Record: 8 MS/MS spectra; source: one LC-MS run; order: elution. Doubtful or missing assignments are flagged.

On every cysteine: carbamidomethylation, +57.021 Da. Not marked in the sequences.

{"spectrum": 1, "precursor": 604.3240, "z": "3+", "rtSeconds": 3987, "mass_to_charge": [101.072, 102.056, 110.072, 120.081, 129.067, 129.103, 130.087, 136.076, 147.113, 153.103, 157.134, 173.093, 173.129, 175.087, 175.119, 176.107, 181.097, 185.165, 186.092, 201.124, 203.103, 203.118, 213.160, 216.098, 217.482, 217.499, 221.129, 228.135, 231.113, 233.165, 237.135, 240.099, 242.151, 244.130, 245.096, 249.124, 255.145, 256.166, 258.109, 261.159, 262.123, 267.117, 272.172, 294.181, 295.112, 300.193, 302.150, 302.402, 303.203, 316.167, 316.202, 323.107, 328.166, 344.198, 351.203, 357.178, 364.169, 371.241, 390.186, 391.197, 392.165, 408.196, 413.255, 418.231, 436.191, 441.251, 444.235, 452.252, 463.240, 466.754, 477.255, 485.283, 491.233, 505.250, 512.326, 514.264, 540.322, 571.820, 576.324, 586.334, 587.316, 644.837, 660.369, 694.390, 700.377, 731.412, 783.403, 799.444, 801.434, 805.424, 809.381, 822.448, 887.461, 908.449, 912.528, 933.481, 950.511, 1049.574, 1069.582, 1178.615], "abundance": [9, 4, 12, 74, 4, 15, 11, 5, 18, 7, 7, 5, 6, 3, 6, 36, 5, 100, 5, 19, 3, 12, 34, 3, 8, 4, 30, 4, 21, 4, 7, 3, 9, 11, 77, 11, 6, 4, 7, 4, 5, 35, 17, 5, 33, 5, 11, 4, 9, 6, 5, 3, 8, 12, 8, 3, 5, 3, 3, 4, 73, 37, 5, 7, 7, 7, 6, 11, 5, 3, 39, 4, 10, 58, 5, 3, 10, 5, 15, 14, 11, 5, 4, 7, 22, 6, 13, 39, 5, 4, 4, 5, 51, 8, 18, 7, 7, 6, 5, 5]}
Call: FTAAIQEVQQK(gg)TGFK as its M+1 isotope
Confidence in the match: 0.99
Modifications: a diglycine remnant of ubiquitin on K11
Neutral mass: 1809.950 Da (M+1 peak)
Stretches of unproven order: F1-T2, I5-Q6
Peaks accounted for:
147.113 y1 +K
294.181 y2 +F
351.203 y3 +G
176.107 y3++
452.252 y4 +T
694.390 y5 +K(gg)
822.448 y6 +Q
950.511 y7 +Q
1049.574 y8 +V
1178.615 y9 +E
249.124 b2 +FT
391.197 b4 +AA
129.103 y1-H2O
130.087 y1-NH3
805.424 y6-NH3
933.481 y7-NH3
466.754 y7-H2O++
644.837 y10-H2O++
231.113 b2-H2O
302.150 b3-H2O
221.129 a2
244.130 internal TAA
256.166 internal AAI
357.178 internal QEV
101.072 imm(Q)
102.056 imm(E)
120.081 imm(F)

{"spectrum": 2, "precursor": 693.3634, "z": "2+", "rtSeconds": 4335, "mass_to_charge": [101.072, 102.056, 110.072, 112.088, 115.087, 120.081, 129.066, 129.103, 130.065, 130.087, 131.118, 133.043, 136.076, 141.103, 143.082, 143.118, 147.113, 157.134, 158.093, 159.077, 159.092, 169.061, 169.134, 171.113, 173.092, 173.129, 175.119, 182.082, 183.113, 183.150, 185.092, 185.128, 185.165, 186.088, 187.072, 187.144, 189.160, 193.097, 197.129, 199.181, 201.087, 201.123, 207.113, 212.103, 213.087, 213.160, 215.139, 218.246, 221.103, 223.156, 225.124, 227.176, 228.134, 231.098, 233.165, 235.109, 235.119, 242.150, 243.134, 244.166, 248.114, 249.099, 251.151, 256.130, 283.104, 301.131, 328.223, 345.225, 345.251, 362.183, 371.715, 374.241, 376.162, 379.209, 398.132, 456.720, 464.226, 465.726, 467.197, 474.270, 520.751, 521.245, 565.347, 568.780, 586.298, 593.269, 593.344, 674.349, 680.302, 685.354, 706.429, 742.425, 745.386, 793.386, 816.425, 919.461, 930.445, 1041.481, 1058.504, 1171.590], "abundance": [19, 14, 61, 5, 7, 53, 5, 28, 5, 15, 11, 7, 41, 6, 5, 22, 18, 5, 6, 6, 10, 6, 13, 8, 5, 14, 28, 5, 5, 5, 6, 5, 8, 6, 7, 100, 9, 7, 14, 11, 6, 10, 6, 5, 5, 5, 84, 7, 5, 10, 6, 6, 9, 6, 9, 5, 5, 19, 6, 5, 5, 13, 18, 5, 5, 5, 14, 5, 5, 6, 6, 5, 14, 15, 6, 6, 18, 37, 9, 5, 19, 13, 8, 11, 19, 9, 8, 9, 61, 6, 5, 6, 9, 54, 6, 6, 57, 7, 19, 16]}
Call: TILQHLSEAW(diox)R
Confidence in the match: 0.90
Modifications: dioxidation on W10
Precursor mass error: +1.7 ppm
Neutral mass: 1384.712 Da
Stretches of unproven order: T1-I2, A9-W10
Peaks accounted for:
175.119 y1 +R
464.226 y3 +AW(diox)
593.269 y4 +E
680.302 y5 +S
793.386 y6 +L
930.445 y7 +H
465.726 y7++
1058.504 y8 +Q
1171.590 y9 +L
586.298 y9++
215.139 b2 +TI
328.223 b3 +L
593.344 b5 +QH
706.429 b6 +L
158.093 y1-NH3
376.162 y2-NH3
456.720 y7-H2O++
1041.481 y8-NH3
520.751 y8-H2O++
521.245 y8-NH3++
197.129 b2-H2O
187.144 a2
565.347 a5
173.092 internal EA-CO
173.129 internal LS-CO
183.113 internal LS-H2O
199.181 internal IL-CO
201.087 internal EA
201.123 internal LS
223.156 internal HL-CO
227.176 internal IL
242.150 internal LQ
251.151 internal HL
379.209 internal LQH
101.072 imm(Q)
102.056 imm(E)
110.072 imm(H)
112.088 imm(R-NH3)
159.092 imm(W)

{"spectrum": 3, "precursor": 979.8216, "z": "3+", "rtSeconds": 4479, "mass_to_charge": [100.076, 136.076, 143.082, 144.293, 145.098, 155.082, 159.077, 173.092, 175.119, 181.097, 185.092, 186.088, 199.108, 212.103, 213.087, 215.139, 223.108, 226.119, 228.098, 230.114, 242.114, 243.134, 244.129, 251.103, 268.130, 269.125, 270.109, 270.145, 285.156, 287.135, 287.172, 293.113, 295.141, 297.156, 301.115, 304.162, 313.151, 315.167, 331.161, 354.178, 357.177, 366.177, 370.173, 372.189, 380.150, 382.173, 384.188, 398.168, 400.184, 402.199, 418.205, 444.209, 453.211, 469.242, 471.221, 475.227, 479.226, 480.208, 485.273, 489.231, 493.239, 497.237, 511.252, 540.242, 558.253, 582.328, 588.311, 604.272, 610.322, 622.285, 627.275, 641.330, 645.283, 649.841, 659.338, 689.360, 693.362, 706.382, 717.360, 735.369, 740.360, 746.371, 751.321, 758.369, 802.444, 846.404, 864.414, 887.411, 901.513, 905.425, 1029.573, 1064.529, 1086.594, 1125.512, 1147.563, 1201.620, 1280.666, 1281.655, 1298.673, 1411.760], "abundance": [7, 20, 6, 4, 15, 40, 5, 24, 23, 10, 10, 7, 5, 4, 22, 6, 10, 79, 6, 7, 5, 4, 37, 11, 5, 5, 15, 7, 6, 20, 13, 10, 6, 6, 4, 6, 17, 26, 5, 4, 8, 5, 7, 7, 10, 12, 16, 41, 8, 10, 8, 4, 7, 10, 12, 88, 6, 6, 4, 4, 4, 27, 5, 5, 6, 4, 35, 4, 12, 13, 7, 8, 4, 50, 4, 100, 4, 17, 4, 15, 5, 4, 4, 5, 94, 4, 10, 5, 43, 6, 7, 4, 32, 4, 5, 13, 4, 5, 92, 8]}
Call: ATAASSSSLEK(gg)SYELPDGQVITIGNER
Confidence in the match: 0.99
Modifications: a diglycine remnant of ubiquitin on K11
Precursor mass error: +2.3 ppm
Neutral mass: 2936.443 Da
Stretches of unproven order: A1-T2, S7-E10, S12-E14
Peaks accounted for:
175.119 y1 +R
304.162 y2 +E
418.205 y3 +N
475.227 y4 +G
588.311 y5 +I
689.360 y6 +T
802.444 y7 +I
901.513 y8 +V
1029.573 y9 +Q
1086.594 y10 +G
1201.620 y11 +D
1298.673 y12 +P
649.841 y12++
1411.760 y13 +L
706.382 y13++
173.092 b2 +AT
244.129 b3 +A
315.167 b4 +A
402.199 b5 +S
489.231 b6 +S
905.425 b10
1147.563 b11 +K(gg)
287.135 y2-NH3
1280.666 y12-H2O
1281.655 y12-NH3
641.330 y12-NH3++
155.082 b2-H2O
226.119 b3-H2O
297.156 b4-H2O
384.188 b5-H2O
471.221 b6-H2O
558.253 b7-H2O
645.283 b8-H2O
758.369 b9-H2O
887.411 b10-H2O
145.098 a2
287.172 a4
143.082 internal AA
159.077 internal AS
185.092 internal PD-CO
186.088 internal GQ
212.103 internal AAS-H2O
213.087 internal PD
215.139 internal IT
223.108 internal SY-CO
230.114 internal AAS
243.134 internal LE
251.103 internal SY
270.109 internal PDG
285.156 internal GQV
293.113 internal YE
301.115 internal DGQ
331.161 internal TAAS
354.178 internal EK(gg)-H2O
372.189 internal EK(gg)
398.168 internal PDGQ
400.184 internal DGQV
485.273 internal LEK(gg)
493.239 internal K(gg)SY
497.237 internal PDGQV
610.322 internal PDGQVI
622.285 internal EK(gg)SY
136.076 imm(Y)

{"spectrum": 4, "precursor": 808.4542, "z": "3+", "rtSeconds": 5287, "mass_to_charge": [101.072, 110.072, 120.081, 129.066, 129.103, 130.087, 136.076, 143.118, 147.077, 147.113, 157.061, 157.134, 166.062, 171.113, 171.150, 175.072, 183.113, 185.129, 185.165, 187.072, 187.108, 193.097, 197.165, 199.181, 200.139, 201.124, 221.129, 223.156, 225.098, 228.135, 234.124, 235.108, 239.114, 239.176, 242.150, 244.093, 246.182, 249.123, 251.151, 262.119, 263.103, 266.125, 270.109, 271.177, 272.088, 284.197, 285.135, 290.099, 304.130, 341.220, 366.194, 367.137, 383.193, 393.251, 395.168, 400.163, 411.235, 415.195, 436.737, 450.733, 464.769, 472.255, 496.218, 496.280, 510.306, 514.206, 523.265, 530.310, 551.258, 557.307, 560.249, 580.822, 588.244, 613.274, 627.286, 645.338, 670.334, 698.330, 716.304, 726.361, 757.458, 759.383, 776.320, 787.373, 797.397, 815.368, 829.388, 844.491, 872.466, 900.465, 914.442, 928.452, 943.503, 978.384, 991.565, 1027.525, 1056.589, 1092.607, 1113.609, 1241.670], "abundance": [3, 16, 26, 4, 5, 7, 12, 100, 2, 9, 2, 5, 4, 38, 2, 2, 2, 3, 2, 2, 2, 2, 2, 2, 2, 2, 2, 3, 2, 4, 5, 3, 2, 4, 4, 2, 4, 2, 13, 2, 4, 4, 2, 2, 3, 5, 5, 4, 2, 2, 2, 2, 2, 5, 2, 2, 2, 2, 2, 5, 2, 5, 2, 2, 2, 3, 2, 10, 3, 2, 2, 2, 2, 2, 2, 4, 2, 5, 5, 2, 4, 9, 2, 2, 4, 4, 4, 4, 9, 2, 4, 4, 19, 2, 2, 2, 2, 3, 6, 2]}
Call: LHPGDLITVVDAVTFSPKAVTK(gg) as its M+1 isotope
Confidence in the match: 0.35
Other candidates: LHPGDLITVVDAVTFSPK(gg)AVTK as its M+1 isotope (confidence 0.30)
Neutral mass: 2422.341 Da (M+1 peak)
Peaks accounted for for the first candidate:
757.458 y6
844.491 y7 +S
991.565 y8 +F
496.280 y8++
1092.607 y9 +T
251.151 b2 +LH
580.822 b11++
464.769 b9-H2O++
223.156 a2
110.072 imm(H)
120.081 imm(F)

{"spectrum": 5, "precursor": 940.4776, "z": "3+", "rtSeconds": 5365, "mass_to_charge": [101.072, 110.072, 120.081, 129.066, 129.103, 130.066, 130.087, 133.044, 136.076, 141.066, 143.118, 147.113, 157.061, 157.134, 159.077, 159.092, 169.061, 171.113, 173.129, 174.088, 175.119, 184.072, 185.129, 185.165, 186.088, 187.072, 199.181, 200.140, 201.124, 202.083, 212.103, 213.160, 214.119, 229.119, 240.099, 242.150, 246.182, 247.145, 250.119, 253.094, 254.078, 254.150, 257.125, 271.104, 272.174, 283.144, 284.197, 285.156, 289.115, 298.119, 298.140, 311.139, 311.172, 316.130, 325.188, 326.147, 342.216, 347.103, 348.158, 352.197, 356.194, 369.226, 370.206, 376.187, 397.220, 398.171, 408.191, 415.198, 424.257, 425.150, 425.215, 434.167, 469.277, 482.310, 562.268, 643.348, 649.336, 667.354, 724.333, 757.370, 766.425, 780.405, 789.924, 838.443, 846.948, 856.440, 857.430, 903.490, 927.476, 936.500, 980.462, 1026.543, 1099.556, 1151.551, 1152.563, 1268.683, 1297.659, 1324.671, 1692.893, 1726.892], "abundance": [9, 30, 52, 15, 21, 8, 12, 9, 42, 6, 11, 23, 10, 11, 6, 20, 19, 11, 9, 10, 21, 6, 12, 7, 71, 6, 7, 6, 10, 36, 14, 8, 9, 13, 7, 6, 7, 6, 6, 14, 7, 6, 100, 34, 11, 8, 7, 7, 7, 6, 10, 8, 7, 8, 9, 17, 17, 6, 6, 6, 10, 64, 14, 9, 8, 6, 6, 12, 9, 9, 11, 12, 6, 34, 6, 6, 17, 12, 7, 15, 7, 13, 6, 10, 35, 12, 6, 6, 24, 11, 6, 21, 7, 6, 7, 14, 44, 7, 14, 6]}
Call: NSSYFVEWIPNNVK(gg)VAVCDIPPR as its M+1 isotope
Confidence in the match: 0.99
Modifications: a diglycine remnant of ubiquitin on K14
Neutral mass: 2818.411 Da (M+1 peak)
Stretches of unproven order: N1-S2, Y4-W8, P10-V13, C18-D19
Peaks accounted for:
175.119 y1 +R
272.174 y2 +P
369.226 y3 +P
482.310 y4 +I
757.370 y6 +CD
856.440 y7 +V
927.476 y8 +A
1026.543 y9 +V
1268.683 y10 +K(gg)
1692.893 y14
846.948 y14++
903.490 y15++ +I
202.083 b2 +NS
289.115 b3 +S
352.197 y3-NH3
838.443 y14-NH3++
184.072 b2-H2O
271.104 b3-H2O
434.167 b4-H2O
174.088 a2
325.188 internal IPN
326.147 internal PNN
376.187 internal FVE
398.171 internal SYF
415.198 internal VEW
425.215 internal PNNV
562.268 internal FVEW
667.354 internal PNNVK(gg)
766.425 internal PNNVK(gg)V
120.081 imm(F)
133.044 imm(C(cam))
136.076 imm(Y)
159.092 imm(W)

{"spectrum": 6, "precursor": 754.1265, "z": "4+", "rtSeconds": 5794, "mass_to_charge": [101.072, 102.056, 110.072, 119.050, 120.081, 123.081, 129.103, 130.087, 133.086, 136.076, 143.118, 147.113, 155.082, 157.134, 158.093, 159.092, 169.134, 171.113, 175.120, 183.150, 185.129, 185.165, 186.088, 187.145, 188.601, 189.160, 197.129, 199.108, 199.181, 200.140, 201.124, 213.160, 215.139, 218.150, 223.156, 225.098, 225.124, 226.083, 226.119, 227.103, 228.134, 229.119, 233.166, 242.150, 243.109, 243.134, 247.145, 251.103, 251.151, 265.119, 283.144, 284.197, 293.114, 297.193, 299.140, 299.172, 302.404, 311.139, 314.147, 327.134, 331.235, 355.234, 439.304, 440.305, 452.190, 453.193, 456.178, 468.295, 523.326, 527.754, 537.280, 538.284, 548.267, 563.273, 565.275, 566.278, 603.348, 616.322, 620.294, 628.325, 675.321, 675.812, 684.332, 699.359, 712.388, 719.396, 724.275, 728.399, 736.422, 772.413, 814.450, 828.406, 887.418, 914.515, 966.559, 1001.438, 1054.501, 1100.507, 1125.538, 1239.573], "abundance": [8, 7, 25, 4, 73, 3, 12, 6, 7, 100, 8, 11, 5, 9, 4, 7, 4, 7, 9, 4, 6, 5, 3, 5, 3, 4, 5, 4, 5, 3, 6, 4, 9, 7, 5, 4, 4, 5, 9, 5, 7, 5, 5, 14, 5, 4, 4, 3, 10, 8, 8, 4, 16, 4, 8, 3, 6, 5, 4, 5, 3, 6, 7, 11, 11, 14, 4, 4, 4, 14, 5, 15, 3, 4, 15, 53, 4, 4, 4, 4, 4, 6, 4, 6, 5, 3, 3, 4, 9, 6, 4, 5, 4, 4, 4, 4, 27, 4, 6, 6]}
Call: LGLALNYSVFYYEIQNAPEQ(deam)ACHLAK
Confidence in the match: 0.99
Modifications: deamidation on Q20
Precursor mass error: +2.6 ppm
Neutral mass: 3012.477 Da
Stretches of unproven order: L1-G2, L5-Q15, P18-E19
Peaks accounted for:
147.113 y1 +K
218.150 y2 +A
331.235 y3 +L
468.295 y4 +H
628.325 y5 +C
699.359 y6 +A
828.406 y7 +Q(deam)
1054.501 y9 +PE
527.754 y9++
1125.538 y10 +A
563.273 y10++
1239.573 y11 +N
620.294 y11++
171.113 b2 +LG
284.197 b3 +L
355.234 b4 +A
129.103 y1-H2O
130.087 y1-NH3
200.140 y2-H2O
201.124 y2-NH3
675.321 y12-H2O++
675.812 y12-NH3++
728.399 b7-NH3
814.450 b8-H2O
143.118 a2
157.134 internal LA-CO
158.093 internal NA-CO
185.129 internal LA
186.088 internal NA
199.108 internal PE-CO
215.139 internal EI-CO
223.156 internal HL-CO
225.124 internal EI-H2O
227.103 internal PE
228.134 internal LN
242.150 internal IQ
243.109 internal QN
243.134 internal EI
247.145 internal VF
251.103 internal YS
251.151 internal HL
265.119 internal YE-CO
283.144 internal FY-CO
293.114 internal YE
299.140 internal YY-CO
299.172 internal ALN
311.139 internal FY
314.147 internal QNA
327.134 internal YY
456.178 internal YYE
724.275 internal PEQ(deam)ACH
101.072 imm(Q)
102.056 imm(E)
110.072 imm(H)
120.081 imm(F)
136.076 imm(Y)

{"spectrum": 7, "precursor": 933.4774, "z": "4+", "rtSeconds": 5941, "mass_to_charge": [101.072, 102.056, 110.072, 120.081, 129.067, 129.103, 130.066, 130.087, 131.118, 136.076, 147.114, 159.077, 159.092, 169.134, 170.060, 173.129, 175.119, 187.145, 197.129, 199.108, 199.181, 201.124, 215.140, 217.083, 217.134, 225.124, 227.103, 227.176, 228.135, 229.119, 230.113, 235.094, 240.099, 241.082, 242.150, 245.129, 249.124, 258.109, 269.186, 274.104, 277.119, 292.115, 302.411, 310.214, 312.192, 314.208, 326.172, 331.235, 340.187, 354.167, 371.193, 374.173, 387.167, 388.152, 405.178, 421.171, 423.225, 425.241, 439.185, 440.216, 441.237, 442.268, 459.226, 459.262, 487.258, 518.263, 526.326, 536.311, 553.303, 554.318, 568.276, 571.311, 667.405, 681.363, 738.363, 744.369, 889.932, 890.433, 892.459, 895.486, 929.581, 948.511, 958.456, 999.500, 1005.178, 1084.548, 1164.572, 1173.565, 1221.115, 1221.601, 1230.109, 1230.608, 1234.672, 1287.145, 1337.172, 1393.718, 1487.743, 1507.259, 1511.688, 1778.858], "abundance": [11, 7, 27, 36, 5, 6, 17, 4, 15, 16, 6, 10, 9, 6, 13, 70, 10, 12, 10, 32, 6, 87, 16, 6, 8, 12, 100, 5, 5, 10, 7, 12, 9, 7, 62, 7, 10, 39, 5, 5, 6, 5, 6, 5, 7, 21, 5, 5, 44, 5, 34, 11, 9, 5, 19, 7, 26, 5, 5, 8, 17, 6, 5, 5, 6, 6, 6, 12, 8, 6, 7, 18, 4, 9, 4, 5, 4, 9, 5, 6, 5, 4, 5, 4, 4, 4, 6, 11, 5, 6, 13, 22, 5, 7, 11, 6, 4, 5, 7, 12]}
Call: SIIQEFPEITILTTEVHPVAPTHFGQK(gg)YFGTD as its M+1 isotope
Confidence in the match: 0.90
Modifications: a diglycine remnant of ubiquitin on K27
Neutral mass: 3729.880 Da (M+1 peak)
Stretches of unproven order: S1-I2, F6-E8, T10-I11, T13-V16, P18-A20, P21-Y28, T31-D32
Peaks accounted for:
235.094 y2 +TD
292.115 y3 +G
439.185 y4 +F
1511.688 y12
1778.858 y15 +PVA
889.932 y15++
958.456 y16++ +H
1173.565 y20++
1230.109 y21++ +L
1337.172 y23++ +TI
1393.718 y24++ +I
201.124 b2 +SI
314.208 b3 +I
442.268 b4 +Q
571.311 b5 +E
217.083 y2-H2O
274.104 y3-H2O
421.171 y4-H2O
1221.601 y21-NH3++
425.241 b4-NH3
553.303 b5-H2O
173.129 a2
340.187 internal PEI
371.193 internal IQE
374.173 internal EFP
387.167 internal QEF-H2O
405.178 internal QEF
441.237 internal PEIT
487.258 internal FPEI
518.263 internal IQEF
554.318 internal PEITI
667.405 internal PEITIL
101.072 imm(Q)
102.056 imm(E)
110.072 imm(H)
120.081 imm(F)
136.076 imm(Y)
890.433 y15++ M+1
1230.608 y21++ M+1

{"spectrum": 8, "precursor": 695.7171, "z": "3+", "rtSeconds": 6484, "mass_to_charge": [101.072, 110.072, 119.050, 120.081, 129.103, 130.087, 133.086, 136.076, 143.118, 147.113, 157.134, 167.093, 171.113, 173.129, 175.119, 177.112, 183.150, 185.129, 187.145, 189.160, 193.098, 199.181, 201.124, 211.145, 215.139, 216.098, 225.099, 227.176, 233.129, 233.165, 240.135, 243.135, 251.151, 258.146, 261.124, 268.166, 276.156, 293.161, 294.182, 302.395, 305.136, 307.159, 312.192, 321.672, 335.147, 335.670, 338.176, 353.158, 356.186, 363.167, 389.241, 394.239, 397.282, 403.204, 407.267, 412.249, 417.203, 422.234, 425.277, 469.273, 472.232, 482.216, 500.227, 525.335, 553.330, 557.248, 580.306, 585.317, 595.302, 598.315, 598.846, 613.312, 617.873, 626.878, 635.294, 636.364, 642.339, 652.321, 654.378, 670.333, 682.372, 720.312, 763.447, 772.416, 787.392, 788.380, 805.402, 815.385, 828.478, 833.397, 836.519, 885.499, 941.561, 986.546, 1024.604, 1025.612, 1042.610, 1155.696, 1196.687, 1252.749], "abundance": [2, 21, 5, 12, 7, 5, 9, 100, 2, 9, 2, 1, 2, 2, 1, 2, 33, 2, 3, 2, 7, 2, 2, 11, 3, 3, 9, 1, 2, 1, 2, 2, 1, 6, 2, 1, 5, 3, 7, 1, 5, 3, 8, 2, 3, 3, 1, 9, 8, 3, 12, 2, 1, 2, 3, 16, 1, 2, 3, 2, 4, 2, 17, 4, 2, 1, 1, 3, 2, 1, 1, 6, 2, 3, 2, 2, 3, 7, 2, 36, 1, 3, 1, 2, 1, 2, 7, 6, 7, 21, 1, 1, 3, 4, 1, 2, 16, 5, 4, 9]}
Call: HSQFIGYPITLFVEKKR with a sodium ion in place of a proton (+21.982 Da) (unlocalised)
Confidence in the match: 0.90
Neutral mass: 2084.129 Da
Peaks accounted for:
175.119 y1 +R
828.478 y6
941.561 y7 +L
1042.610 y8 +T
1155.696 y9 +I
1252.749 y10 +P
626.878 y10++
225.099 b2 +HS
353.158 b3 +Q
500.227 b4 +F
613.312 b5 +I
307.159 b5++
670.333 b6 +G
335.670 b6++
833.397 b7 +Y
417.203 b7++
1024.604 y8-H2O
617.873 y10-H2O++
335.147 b3-H2O
482.216 b4-H2O
595.302 b5-H2O
652.321 b6-H2O
815.385 b7-H2O
472.232 a4
585.317 a5
642.339 a6
805.402 a7
143.118 internal IG-CO
171.113 internal IG
183.150 internal PI-CO
187.145 internal IT-CO
211.145 internal PI
215.139 internal IT
216.098 internal SQ
233.129 internal YP-CO
261.124 internal YP
294.182 internal PIT-H2O
312.192 internal PIT
363.167 internal SQF
425.277 internal PITL
101.072 imm(Q)
110.072 imm(H)
120.081 imm(F)
136.076 imm(Y)
1025.612 y8-H2O M+1

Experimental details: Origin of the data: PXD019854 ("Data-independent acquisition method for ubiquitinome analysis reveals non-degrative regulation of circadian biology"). The sample under study is from Homo sapiens. Experimental condition: strain: U2OS; material: cells; treatment: MG132 (proteasome inhibitor); dose: 10 µM; time: 4 h; medium: DMEM with 10% fetal bovine serum; extract: diGly (K-ε-GG) antibody enrichment; fraction: pool P1. Peptides were generated by digestion with trypsin. Acquired on Q Exactive with HCD.